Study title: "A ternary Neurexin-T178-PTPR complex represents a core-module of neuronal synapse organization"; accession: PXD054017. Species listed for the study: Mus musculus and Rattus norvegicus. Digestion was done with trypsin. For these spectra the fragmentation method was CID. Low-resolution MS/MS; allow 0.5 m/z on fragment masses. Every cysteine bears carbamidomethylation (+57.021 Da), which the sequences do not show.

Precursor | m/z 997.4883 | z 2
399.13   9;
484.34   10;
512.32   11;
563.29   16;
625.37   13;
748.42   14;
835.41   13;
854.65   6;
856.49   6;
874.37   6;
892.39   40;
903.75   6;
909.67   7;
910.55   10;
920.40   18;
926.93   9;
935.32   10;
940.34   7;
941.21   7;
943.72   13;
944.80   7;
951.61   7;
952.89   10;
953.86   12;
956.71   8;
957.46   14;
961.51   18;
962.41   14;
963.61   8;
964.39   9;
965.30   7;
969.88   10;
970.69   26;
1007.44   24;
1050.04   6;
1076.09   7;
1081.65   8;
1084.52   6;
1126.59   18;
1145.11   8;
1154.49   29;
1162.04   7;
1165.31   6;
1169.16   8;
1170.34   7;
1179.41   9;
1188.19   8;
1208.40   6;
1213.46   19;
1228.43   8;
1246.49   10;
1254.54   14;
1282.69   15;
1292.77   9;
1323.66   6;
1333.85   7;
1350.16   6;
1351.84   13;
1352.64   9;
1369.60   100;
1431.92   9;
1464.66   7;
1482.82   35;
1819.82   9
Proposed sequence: LGDLLISQFS(+27.99)GSNAEQMR
Match confidence: 85%
Modifications: formylation on S10
Formula: C84H136N24O30S
Error: +2.3 ppm
Intensity explained: 45%
Order not shown by the fragments: G2-L4, N13-A14, E15-M17
Interpreted peaks: 399.13 b4+, 484.34 a5+, 512.32 b5+, 563.29 y4+, 625.37 b6+, 748.42 y6+, 835.41 y7+, 874.37 y8-H2O+, 892.39 y8+, 941.21 y17++, 1007.44 y9+, 1084.52 b10-H2O+, 1154.49 y10+, 1282.69 y11+, 1369.60 y12+, 1464.66 y13-H2O+, 1482.82 y13+, 1819.82 b17+